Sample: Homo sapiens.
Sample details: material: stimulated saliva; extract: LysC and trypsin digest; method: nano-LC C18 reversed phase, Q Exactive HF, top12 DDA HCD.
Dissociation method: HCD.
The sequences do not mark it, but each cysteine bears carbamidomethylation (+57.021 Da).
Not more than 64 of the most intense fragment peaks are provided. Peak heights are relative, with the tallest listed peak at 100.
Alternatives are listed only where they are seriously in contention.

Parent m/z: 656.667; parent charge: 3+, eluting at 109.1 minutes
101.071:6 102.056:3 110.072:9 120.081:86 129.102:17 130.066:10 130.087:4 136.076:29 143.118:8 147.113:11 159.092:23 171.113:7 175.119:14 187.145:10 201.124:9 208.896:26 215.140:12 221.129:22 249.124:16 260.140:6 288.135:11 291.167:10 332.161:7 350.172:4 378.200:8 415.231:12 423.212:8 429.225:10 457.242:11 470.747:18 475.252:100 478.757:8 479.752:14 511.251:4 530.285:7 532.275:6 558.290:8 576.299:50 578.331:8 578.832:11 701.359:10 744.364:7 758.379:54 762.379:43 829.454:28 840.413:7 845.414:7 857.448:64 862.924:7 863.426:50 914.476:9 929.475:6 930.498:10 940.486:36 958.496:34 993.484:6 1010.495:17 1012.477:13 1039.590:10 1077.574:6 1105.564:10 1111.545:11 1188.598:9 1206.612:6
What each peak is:
147.113  y1 +K
291.167  y3 +SG
378.200  y4 +S
475.252  y5 +P
576.299  y6 +T
762.379  y7 +W
863.426  y8 +T
1010.495  y9 +F
1111.545  y10 +T
701.359  b7
758.379  b8 +G
857.448  b9 +V
429.225  b9++
958.496  b10 +T
479.752  b10++
1105.564  b11 +F
1206.612  b12 +T
129.102  y1-H2O
130.087  y1-NH3
457.242  y5-H2O
558.290  y6-H2O
744.364  y7-H2O
845.414  y8-H2O
423.212  y8-H2O++
940.486  b10-H2O
470.747  b10-H2O++
1188.598  b12-H2O
829.454  a9
930.498  a10
1077.574  a11
143.118  internal GL-CO
171.113  internal GL
201.124  internal VT
221.129  internal TF-CO
249.124  internal TF
260.140  internal TW-CO
288.135  internal TW
332.161  internal TFT-H2O
350.172  internal TFT
120.081  immonium F
159.092  immonium W
Putative peptide: TGLRDASGVTFTWTPSSGK (prob. 0.99)
PTMs: none
Theoretical neutral mass: 1966.9749 Da
Cleavages seen: 11 of 18
Protein: Immunoglobulin heavy constant alpha 1 (IGHA1, P01876)
Protein positions: 150-168
Species: Homo sapiens
Residues whose order the peaks leave open: T1-S7, S17-G18